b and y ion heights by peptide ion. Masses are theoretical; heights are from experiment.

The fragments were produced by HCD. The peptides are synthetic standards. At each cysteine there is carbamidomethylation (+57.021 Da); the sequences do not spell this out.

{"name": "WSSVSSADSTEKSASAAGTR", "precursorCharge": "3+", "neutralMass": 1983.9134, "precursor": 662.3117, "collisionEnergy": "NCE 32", "masses": [159.092,175.119,274.119,276.167,281.651,333.188,404.225,424.733,475.262,489.254,539.778,562.294,583.294,633.331,640.807,676.326,719.842,720.363,763.358,812.892,848.458,856.408,899.924,977.501,1078.549,1165.581,1280.608,1351.645,1438.677,1525.709], "heights": [813,42,160,10,10,68,88,39,83,21,43,166,201,163,158,204,399,622,999,290,197,712,600,122,56,88,90,39,23,39], "ann": ["imm. W","y1","b2","y2","y6++","y3","y4","y9++","y5","y10++","y11++","y6","y12++","y7","y13++","y14++","y15++","y8","y16++","y17++","y9","y18++","y19++","y10","y11","y12","y13","y14","y15","y16"]}

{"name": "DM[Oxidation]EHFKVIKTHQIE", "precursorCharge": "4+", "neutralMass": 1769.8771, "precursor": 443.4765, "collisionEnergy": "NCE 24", "masses": [148.060,261.145,263.070,365.889,402.671,414.912,452.205,460.598,461.568,484.282,503.612,504.254,541.949,548.330,552.624,621.864,691.848,755.405,755.877], "heights": [839,85,83,21,34,79,37,158,152,76,461,934,999,41,84,35,77,30,182], "ann": ["y1","y2","b2","y9+++","b6++","y10+++","b7++","y11+++","b11+++","y8++","y12+++","b12+++","b13+++","y9++","y13+++","y10++","b11++","y6","b12++"]}

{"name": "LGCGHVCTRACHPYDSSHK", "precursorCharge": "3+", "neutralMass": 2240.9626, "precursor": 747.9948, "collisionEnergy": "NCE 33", "masses": [147.113,284.172,458.236,525.224,636.773,705.303,833.379,859.380,892.874,956.420,979.906], "heights": [107,132,339,185,109,760,176,458,514,999,196], "ann": ["y1","y2","y4","b5","b11++","b12++","y7","y14++","b15++","y16++","b17++"]}

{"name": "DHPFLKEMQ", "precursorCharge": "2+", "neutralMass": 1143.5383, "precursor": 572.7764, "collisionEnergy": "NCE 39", "masses": [147.076,253.093,278.117,350.146,398.207,446.733,497.214,535.254,610.298,648.339,738.393,795.407,892.460], "heights": [699,999,76,28,13,12,40,120,27,50,18,31,70], "ann": ["y1","b2","y2","b3","y6++","y7++","b4","y4","b5","y5","b6","y6","y7"]}

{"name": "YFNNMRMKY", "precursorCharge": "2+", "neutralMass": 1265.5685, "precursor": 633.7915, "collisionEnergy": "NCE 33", "masses": [182.081,310.176,311.139,425.182,478.726,543.255,552.260,597.318,728.358,826.366,842.401,956.444,1085.502,1103.512], "heights": [107,75,132,32,69,22,191,110,125,84,291,999,47,330], "ann": ["y1","y2","b2","b3","y7++","b8++","y8++","y4","y5","b6","y6","y7","b8","y8"]}

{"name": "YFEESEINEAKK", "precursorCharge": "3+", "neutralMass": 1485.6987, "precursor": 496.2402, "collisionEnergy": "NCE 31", "masses": [147.113,275.208,295.169,311.139,346.245,351.711,416.232,440.182,459.748,475.287,524.269,569.224,588.791,589.330,656.256,662.325,702.414,785.299,831.457,918.489,1047.532,1176.574], "heights": [212,229,43,266,321,104,39,78,226,205,170,76,307,999,18,376,583,46,217,668,391,53], "ann": ["y1","y2","y5++","b2","y3","y6++","y7++","b3","y8++","y4","y9++","b4","y10++","y5","b5","y11++","y6","b6","y7","y8","y9","y10"]}

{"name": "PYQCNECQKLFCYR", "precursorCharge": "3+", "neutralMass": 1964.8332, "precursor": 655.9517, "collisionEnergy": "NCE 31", "masses": [175.119,261.123,338.182,389.182,443.734,498.213,549.213,587.778,645.281,652.300,661.287,663.255,709.321,758.365,789.337,792.298,853.366,886.460,934.897,952.329,1014.519,1080.387,1174.550,1303.592,1417.635,1577.666], "heights": [156,442,107,280,73,366,101,176,999,94,40,51,155,851,686,145,694,349,837,61,161,32,195,50,106,69], "ann": ["y1","b2","y2","b3","y6++","y3","b4","y8++","y4","y9++","b10++","b5","y10++","y5","y11++","b6","y12++","y6","y13++","b7","y7","b8","y8","y9","y10","y11"]}